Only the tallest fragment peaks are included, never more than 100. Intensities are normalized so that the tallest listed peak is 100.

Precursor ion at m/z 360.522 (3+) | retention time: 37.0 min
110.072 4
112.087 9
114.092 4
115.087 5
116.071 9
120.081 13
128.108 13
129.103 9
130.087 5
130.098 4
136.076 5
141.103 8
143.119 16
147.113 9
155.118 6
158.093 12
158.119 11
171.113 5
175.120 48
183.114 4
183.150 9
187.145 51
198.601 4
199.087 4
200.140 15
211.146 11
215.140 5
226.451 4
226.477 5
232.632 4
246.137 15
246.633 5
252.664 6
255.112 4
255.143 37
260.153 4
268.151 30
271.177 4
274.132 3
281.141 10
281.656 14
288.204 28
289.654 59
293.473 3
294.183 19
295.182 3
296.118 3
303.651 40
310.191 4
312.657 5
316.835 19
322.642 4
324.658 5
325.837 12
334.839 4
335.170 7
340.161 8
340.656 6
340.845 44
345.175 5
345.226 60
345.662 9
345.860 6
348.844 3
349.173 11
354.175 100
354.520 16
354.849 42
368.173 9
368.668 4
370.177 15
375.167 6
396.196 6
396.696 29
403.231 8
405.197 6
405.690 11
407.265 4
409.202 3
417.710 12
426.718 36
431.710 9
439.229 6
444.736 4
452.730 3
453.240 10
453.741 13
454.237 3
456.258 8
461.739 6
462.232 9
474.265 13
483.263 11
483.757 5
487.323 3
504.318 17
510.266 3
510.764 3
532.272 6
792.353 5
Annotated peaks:
imm R-NH3 112.087
y1-NH3 158.093
y1 175.120
a2 200.140
y2-NH3 271.177
y2 288.204
y3 345.226
precursor-H2O^3 354.520
precursor-NH3^3 354.849
y6^2 370.177
y7-H2O^2 417.710
y7^2 426.718
y8^2 483.263
b7 792.353
Possible identities: {"NILLNEGIR with a calcium ion in place of two protons (+37.947 Da); the site is not settled": "very likely, 90%"}
Precursor neutral mass: 1078.544 Da

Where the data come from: The peptides result from digestion with trypsin. Fragmentation technique: HCD.